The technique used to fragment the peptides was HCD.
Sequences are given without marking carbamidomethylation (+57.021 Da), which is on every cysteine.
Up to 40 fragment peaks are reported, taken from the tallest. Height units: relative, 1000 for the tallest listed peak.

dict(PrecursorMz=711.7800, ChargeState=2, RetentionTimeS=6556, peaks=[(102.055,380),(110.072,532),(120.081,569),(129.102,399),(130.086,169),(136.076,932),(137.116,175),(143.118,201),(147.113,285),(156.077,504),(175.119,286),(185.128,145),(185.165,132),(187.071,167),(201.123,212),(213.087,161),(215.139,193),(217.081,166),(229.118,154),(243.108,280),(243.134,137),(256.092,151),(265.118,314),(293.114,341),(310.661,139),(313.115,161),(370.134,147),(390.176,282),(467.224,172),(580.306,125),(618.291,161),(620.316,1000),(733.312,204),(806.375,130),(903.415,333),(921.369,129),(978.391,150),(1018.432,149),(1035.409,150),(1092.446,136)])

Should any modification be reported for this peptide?
None to report.

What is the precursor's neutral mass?
1421.545 Da. Working: subtract the proton mass 1.00728 from the m/z, then multiply by 2.

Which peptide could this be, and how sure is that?
EGSGGGGGMDDIFSH
Conf.: near certain, 99%

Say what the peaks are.
156.077 -> y1; 243.108 -> y2; 390.176 -> y3; 618.291 -> y5; 733.312 -> y6; 921.369 -> y8; 978.391 -> y9; 1035.409 -> y10; 1092.446 -> y11; 187.071 -> b2; 256.092 -> b3-H2O; 313.115 -> b4-H2O; 370.134 -> b5-H2O; 102.055 -> a1; 110.072 -> H immonium; 120.081 -> F immonium